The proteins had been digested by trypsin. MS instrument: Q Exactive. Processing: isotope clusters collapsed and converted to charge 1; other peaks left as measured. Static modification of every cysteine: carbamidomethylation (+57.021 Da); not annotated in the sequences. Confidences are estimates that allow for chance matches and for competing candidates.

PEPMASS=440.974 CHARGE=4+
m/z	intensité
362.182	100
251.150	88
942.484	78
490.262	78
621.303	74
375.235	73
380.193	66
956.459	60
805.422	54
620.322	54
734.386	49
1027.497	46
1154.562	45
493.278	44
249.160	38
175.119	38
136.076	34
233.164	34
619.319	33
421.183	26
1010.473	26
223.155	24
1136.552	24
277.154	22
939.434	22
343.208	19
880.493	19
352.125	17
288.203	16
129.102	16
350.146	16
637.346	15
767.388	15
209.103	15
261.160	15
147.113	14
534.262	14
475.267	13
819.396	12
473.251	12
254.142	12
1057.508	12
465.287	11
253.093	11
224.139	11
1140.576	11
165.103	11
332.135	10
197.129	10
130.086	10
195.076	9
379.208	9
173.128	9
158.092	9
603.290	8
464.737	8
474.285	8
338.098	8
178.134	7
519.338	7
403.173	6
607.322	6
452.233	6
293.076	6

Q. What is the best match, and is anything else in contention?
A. HLEINPDHAIMDSLR (confidence 0.99)

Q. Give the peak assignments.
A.
158.092 → y1-NH3+
175.119 → y1+
209.103 → internal HA
223.155 → a2+
251.150 → b2+
253.093 → internal DH
288.203 → y2+
350.146 → internal PDH
362.182 → b3-H2O+
375.235 → y3+
380.193 → b3+
421.183 → internal PDHA
475.267 → b4-H2O+
490.262 → y4+
493.278 → b4+
603.290 → y5-H2O+
607.322 → b5+
621.303 → y5+
734.386 → y6+
805.422 → y7+
819.396 → b7+
939.434 → b8-NH3+
942.484 → y8+
956.459 → b8+
1010.473 → b9-NH3+
1027.497 → b9+
1057.508 → y9+
1136.552 → y10-H2O+
1140.576 → b10+
1154.562 → y10+

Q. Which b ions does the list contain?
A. b2, b3, b4, b5, b7, b8, b9 and b10.

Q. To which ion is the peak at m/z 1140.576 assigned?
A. The peak at m/z 1140.576 is assigned to b10+, which represents the first 10 residues (HLEINPDHAI), charge 1+.

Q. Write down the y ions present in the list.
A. y1, y2, y3, y4, y5, y6, y7, y8, y9 and y10.